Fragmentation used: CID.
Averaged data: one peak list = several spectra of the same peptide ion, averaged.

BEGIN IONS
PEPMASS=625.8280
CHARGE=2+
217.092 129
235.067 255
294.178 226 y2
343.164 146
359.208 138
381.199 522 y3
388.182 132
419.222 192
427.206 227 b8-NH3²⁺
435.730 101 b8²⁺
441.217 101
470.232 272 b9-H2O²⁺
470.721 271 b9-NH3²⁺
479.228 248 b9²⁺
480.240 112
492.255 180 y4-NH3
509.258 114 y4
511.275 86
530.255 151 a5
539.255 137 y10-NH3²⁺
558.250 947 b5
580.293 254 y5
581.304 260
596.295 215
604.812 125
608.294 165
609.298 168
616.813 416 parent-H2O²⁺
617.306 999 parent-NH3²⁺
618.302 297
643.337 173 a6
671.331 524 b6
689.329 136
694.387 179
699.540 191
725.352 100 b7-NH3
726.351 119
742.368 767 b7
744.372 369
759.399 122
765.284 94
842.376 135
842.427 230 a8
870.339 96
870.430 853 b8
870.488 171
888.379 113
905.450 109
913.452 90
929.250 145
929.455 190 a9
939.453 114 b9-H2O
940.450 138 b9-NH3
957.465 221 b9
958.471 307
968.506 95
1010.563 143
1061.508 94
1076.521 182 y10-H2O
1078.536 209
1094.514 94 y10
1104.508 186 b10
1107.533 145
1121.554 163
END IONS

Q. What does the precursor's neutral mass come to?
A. The value is 1249.641 Da, the product of (m/z − 1.00728) and 2.

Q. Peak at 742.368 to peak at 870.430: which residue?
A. Gap: 128.062 | Match: glutamine (Q) | Residue mass: 128.059

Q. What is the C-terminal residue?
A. That is lysine (K).

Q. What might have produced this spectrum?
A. RQGSELAQSFK
Estimated confidence: 0.99
Other contenders: -

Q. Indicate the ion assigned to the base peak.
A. m/z 617.306 represents parent-NH3²⁺, namely the whole peptide after loss of ammonia.

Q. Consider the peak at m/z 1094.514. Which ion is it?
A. Ion: y10. m/z: 1094.514. Corresponds to the last 10 residues (QGSELAQSFK), charge 1+.